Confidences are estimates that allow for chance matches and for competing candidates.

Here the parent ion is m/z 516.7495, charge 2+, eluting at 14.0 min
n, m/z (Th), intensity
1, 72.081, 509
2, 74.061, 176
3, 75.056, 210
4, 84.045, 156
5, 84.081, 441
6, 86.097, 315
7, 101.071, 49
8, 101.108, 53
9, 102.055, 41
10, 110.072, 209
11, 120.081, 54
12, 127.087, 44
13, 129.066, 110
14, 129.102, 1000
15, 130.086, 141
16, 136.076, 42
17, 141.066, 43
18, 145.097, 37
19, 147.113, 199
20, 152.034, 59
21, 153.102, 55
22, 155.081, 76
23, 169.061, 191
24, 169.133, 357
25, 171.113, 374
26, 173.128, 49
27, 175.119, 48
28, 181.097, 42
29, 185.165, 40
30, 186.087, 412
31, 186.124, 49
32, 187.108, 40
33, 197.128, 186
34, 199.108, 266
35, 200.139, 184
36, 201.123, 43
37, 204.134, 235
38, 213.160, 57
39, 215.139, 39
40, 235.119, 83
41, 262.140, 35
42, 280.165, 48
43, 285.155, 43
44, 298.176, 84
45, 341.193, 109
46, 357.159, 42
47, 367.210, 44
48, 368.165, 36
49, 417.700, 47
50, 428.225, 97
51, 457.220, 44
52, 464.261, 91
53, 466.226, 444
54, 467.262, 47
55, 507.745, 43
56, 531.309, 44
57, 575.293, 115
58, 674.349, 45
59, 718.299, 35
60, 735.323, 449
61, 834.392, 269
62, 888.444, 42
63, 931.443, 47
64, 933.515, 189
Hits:
1. TPVC[+57.0215]FSHGK 99%
Modifications: carbamidomethylation on C4; Chemical formula: C45H69N13O13S; Mass error: -1.4 ppm; Backbone bonds with an ion: 8 of 8; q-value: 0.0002; Protein match: Acetylornithine aminotransferase (argD, A3DGK8); Protein positions: 22-30; Species: Acetivibrio thermocellus; Order not shown by the fragments: none
Fragment ions: 72.081 immonium V, 74.061 a1, 84.081 immonium K-NH3, 101.108 immonium K, 110.072 immonium H, 120.081 immonium F, 129.102 y1-H2O, 130.086 y1-NH3, 147.113 y1, 169.133 int. PV-CO, 171.113 a2, 181.097 b2-H2O, 186.124 y2-H2O, 187.108 y2-NH3, 197.128 int. PV, 199.108 b2, 204.134 y2, 280.165 b3-H2O, 298.176 b3, 341.193 y3, 357.159 int. PVC[+57.0215], 368.165 y6²⁺, 417.700 y7²⁺, 428.225 y4, 457.220 y8-H2O²⁺, 466.226 y8²⁺, 507.745 prec-H2O²⁺, 575.293 y5, 718.299 y6-NH3, 735.323 y6, 834.392 y7, 931.443 y8

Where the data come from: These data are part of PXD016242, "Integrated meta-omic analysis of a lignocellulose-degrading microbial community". Conditions of this sample: organism: SEM1b microbial consortium (Ruminiclostridium thermocellum, Coprothermobacter proteolyticus, Methanothermobacter thermautotrophicus and others); material: cells from culture; medium: spruce cellulose medium; time: 23 h. The digest was prepared with trypsin. Run on Q Exactive, fragmented with HCD.